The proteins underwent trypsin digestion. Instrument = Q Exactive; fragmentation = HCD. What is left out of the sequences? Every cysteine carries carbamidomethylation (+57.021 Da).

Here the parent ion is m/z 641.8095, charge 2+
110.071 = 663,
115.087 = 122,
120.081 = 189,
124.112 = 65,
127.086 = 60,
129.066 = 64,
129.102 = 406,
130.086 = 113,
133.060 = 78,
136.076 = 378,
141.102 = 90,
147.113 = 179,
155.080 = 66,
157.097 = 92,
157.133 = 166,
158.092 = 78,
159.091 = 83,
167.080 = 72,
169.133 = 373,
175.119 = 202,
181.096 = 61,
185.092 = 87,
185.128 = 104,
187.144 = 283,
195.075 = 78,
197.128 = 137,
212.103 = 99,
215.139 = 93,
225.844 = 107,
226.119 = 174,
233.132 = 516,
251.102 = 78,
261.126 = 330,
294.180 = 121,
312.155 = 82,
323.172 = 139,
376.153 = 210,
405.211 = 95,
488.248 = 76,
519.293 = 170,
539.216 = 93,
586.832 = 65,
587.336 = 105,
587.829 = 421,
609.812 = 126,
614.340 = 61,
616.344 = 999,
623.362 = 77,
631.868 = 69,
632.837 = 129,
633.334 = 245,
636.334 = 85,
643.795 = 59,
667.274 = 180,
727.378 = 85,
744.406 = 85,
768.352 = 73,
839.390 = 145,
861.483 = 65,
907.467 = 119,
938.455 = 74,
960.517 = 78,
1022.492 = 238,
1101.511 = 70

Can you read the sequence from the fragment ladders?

The precursor appears at m/z 641.8095 with charge 2+; its neutral mass is 1281.604 Da.

y ladder from the C-terminus, baseline water + proton = 19.018:
y1 147.113: +128.095 = K
y2 294.180: +147.067 = F
y4 519.293: +225.113 = a gap that fits P + Q (order open)
y5 616.344: +97.051 = P
y6 744.406: +128.062 = Q
y7 907.467: +163.061 = Y
y8 1022.492: +115.025 = D
From the last y ion to the whole peptide (MH+): 260.12 = a gap that fits L/I + M(+15.99), or P + Y (order open)

Series: b; read from: N-terminus; start: a proton (1.007):
b2 261.126: +260.119 = a gap that fits L/I + M(+15.99), or P + Y (order open)
b3 376.153: +115.027 = D
b4 539.216: +163.063 = Y
b5 667.274: +128.058 = Q

The steps fix [260.119 Da]DYQP[225.113 Da]FK, where a mass stands for residues that they leave open.

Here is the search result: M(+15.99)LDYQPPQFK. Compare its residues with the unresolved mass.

The gap of 260.119 is M(+15.99)L, calculated 260.119.
The gap of 225.113 is PQ, calculated 225.111.
Calculated mass 1281.606 Da; observed 1281.604 Da.

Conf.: 99%
Fragment ions: 120.08 (imm. F) | 129.10 (y1-H2O) | 130.09 (y1-NH3) | 136.08 (imm. Y) | 147.11 (y1) | 197.13 (b2-CH4SO) | 233.13 (a2) | 261.13 (b2) | 294.18 (y2) | 312.16 (b3-CH4SO) | 323.17 (internal-QPP) | 376.15 (b3) | 405.21 (y3-NH3) | 519.29 (y4) | 539.22 (b4) | 609.81 (precursor-CH4SO(2+)) | 616.34 (y5) | 667.27 (b5) | 727.38 (y6-NH3) | 744.41 (y6) | 907.47 (y7) | 1022.49 (y8)